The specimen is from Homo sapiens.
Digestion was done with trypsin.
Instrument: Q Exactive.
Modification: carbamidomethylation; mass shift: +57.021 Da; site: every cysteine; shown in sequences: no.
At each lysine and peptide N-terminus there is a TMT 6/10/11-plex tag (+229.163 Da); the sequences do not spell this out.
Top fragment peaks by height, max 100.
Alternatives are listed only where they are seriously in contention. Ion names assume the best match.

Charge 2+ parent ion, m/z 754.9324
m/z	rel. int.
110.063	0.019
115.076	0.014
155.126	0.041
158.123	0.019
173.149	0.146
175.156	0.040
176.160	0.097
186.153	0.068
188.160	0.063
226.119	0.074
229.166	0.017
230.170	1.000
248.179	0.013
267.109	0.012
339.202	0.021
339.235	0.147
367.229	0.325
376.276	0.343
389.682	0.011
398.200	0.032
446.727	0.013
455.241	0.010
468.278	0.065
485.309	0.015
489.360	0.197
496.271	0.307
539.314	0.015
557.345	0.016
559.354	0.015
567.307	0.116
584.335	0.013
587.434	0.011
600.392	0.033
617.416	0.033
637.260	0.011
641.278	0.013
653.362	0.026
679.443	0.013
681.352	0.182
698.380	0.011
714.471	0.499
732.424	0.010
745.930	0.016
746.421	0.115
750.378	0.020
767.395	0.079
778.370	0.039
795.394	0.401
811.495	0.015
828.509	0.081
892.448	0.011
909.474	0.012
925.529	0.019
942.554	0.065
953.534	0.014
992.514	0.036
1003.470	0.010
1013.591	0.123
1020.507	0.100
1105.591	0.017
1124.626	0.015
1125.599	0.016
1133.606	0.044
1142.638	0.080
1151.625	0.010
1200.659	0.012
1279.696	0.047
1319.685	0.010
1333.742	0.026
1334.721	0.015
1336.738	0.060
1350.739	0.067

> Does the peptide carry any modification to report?
No modifications to list.

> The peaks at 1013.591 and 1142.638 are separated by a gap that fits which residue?
gap=129.047; residue=glutamate (E); residue mass=129.043

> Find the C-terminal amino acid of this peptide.
K = lysine.

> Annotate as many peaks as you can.
mz,ion
226.12,internal PQ
230.17,tag ion
339.20,internal PQL
339.24,a1
367.23,b1
376.28,y1
398.20,b5^2
446.73,b6^2
468.28,a2
489.36,y2
496.27,b2
539.31,a3
567.31,b3
600.39,y3-17
617.42,y3
681.35,b4
714.47,y4
745.93,precursor-18^2
746.42,precursor-17^2
767.40,a5
778.37,b5-17
795.39,b5
828.51,y5
892.45,b6
925.53,y6-17
942.55,y6
992.51,a7
1003.47,b7-17
1013.59,y7
1020.51,b7
1124.63,y8-18
1142.64,y8

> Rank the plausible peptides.
HEANNPQLK
Chance of being right: 0.99

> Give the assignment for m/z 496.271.
The ion b2 accounts for m/z 496.271: the first 2 residues (HE), charge 1+.

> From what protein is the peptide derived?
Stress-induced-phosphoprotein 1 (STIP1, P31948), residues 101 to 109.